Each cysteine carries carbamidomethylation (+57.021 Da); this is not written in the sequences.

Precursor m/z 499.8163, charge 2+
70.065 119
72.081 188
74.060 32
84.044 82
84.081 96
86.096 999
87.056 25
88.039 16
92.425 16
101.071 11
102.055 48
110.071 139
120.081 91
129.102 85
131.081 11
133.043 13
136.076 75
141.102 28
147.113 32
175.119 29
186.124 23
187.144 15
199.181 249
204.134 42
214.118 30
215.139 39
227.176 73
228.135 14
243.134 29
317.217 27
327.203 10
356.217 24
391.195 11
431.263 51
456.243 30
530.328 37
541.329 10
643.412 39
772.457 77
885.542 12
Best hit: ILELVNLGK, probability 0.50; alternatively ILELVNIGK, probability 0.50
Fragment matches under the best match:
* 86.10 = immonium L/I
* 199.18 = a2
* 72.08 = immonium V
* 84.08 = immonium K-NH3
* 129.10 = y1-H2O
* 84.04 = immonium E-H2O
* 772.46 = y7
* 227.18 = b2
* 431.26 = y4
* 102.06 = immonium E
* 204.13 = y2
* 643.41 = y6
* 215.14 = internal LE-CO
* 530.33 = y5
* 147.11 = y1
* 214.12 = internal VN
* 456.24 = internal ELVN
* 243.13 = internal LE
* 317.22 = y3
* 87.06 = immonium N
* 356.22 = b3
* 186.12 = y2-H2O
* 228.14 = internal NL
* 885.54 = y8
* 327.20 = internal LVN

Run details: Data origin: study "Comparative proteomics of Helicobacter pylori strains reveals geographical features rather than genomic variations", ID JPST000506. Sample conditions: organism: Helicobacter pylori. Proteins were proteolysed with trypsin.